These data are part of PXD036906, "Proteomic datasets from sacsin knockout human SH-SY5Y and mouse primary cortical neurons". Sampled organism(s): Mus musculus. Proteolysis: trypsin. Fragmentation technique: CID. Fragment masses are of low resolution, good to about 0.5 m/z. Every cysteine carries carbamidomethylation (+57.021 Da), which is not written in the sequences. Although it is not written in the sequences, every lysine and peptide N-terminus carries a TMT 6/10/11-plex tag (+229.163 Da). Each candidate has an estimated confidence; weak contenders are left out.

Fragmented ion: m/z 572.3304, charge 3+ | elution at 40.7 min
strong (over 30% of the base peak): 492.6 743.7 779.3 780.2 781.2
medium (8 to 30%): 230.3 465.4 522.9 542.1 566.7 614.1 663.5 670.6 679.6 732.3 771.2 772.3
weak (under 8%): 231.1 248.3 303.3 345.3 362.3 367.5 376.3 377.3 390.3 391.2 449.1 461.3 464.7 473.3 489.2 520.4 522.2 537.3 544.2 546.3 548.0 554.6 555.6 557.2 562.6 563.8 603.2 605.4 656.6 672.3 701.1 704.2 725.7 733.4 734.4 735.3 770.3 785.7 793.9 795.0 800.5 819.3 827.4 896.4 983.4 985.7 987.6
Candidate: CVNESYKK
Est. probability: 0.99
Molecular formula: C67[13C]12H130N15[15N]3O21S
Calculated monoisotopic mass: 1713.9692 Da
Precursor error: +0.1 ppm
Matched intensity: 23%
Bond coverage: 7 of 7
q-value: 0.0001
Taxon: Mus musculus
Neutral mass: 1713.969 Da
Stretches of unproven order: none
Annotation: 376.3 -> y1; 367.5 -> y2²⁺; 896.4 -> y3; 492.6 -> y4²⁺; 614.1 -> y6²⁺; 663.5 -> y7²⁺; 390.3 -> b1; 489.2 -> b2; 603.2 -> b3; 732.3 -> b4; 670.6 -> b7²⁺; 362.3 -> a1; 566.7 -> parent-H2O³⁺; 377.3 -> y1 isotope; 391.2 -> b1 isotope